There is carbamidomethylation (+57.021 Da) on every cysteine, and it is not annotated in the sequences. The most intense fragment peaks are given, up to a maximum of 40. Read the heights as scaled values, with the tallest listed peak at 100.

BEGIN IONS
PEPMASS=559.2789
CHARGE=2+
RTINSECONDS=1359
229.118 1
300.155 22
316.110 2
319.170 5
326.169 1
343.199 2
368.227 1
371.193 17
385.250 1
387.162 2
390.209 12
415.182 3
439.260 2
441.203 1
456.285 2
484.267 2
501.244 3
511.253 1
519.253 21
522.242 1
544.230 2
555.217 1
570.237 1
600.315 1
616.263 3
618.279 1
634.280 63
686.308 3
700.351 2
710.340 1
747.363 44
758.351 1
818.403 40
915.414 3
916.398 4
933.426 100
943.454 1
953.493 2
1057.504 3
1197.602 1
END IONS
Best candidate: AIDALDEAGSR (99%)
Molecular formula: C45H76N14O19
Calculated mass: 1116.5411 Da
Protein's organism: Flavobacterium johnsoniae
Observed mass: 1116.543 Da
Matched peaks: 933.426 [y9], 634.280 [y6], 747.363 [y7], 818.403 [y8], 300.155 [b3], 519.253 [y5], 371.193 [b4], 390.209 [y4], 319.170 [y3], 916.398 [y9-NH3], 616.263 [y6-H2O], 501.244 [y5-H2O], 415.182 [int DALD], 915.414 [y9-H2O], 343.199 [a4], 710.340 [b7-H2O], 229.118 [int ID]

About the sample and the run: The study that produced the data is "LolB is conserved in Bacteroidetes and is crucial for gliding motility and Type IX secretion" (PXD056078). Taxon: Flavobacterium johnsoniae. Enzymatic digestion was performed using trypsin. MS/MS acquired on timsTOF Pro.